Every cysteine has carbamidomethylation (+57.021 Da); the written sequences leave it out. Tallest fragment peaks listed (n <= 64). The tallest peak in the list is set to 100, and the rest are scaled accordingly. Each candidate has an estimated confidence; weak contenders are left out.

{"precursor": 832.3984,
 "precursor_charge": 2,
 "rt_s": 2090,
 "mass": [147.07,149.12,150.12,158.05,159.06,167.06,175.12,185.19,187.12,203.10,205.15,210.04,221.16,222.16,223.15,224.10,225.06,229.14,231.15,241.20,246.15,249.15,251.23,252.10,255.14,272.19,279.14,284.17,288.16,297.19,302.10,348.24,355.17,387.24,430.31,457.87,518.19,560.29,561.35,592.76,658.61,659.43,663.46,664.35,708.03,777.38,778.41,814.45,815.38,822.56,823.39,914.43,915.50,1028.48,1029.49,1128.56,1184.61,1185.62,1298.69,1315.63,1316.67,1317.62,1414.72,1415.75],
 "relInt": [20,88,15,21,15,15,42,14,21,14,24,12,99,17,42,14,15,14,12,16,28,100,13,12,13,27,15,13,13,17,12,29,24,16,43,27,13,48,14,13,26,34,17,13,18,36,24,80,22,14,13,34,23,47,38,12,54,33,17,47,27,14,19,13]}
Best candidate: TFVMGVNHNNYNPR with an M+1 precursor [90%]
Formula: C72H107N23O21S
Monoisotopic mass: 1661.7733 Da
Intensity explained: 49%
Cleavages seen: 9 of 13
Observed mass: 1662.782 Da (M+1 peak)
Peak annotations: 175.12 y1 +R; 272.19 y2 +P; 663.46 y5 +NYN; 777.38 y6 +N; 914.43 y7 +H; 457.87 y7²⁺; 1028.48 y8 +N; 1184.61 y10 +GV; 592.76 y10²⁺; 1315.63 y11 +M; 658.61 y11²⁺; 1414.72 y12 +V; 708.03 y12²⁺; 249.15 b2 +TF; 348.24 b3 +V; 158.05 y1-NH3; 255.14 y2-NH3; 231.15 b2-H2O; 518.19 b5-H2O; 221.16 a2; 915.50 y7+i; 1029.49 y8+i; 1185.62 y10+i; 1316.67 y11+i; 1415.75 y12+i

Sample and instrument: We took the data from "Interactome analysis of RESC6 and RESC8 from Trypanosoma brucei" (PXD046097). Sample origin: Trypanosoma brucei. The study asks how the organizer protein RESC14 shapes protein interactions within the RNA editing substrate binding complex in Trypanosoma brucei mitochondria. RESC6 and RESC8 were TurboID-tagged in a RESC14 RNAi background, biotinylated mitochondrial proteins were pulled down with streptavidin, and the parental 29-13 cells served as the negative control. The sample: strain: procyclic form 29-13; material: mitochondrial extract; extract: streptavidin pulldown of biotinylated proteins; genotype: RESC8-TurboID, RESC14 RNAi. Digest: trypsin. Instrument = Orbitrap Fusion Lumos; fragmentation = HCD. Fragment m/z values are accurate only to about 0.5.